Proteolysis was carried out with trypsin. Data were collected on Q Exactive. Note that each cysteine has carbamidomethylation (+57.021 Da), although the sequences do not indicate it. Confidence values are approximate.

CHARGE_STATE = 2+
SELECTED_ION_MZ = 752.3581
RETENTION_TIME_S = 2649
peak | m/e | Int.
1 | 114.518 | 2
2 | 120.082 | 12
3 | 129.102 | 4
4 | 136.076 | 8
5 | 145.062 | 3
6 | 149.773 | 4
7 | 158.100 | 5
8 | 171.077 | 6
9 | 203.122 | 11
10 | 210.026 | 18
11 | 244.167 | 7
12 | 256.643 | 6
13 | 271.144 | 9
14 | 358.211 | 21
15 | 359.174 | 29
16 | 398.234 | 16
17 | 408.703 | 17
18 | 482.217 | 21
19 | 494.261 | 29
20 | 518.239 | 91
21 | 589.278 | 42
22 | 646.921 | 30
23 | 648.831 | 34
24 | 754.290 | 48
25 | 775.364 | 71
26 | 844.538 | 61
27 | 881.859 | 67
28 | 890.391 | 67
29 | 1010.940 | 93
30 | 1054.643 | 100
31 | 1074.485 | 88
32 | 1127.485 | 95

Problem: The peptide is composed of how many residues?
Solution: A total of 14 residues.

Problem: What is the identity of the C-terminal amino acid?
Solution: That is lysine (K).

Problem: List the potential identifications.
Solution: {"MVQAALDWACGPGK": "99%"}

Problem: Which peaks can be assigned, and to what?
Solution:
ion	m/z
y4	358.21
y5	518.24
y6	589.28
y7	775.36
y8	890.39
y10	1074.49
b3	359.17
y1-H2O	129.10
a2	203.12

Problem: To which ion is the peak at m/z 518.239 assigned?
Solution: Ion: y5. m/z: 518.239. Corresponds to the last 5 residues (CGPGK), charge 1+.

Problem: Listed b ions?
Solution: b3.

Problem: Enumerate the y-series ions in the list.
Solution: y4, y5, y6, y7, y8 and y10.

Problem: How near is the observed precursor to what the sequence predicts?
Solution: By calculation the m/z is 752.3578, which means an error of +0.4 ppm.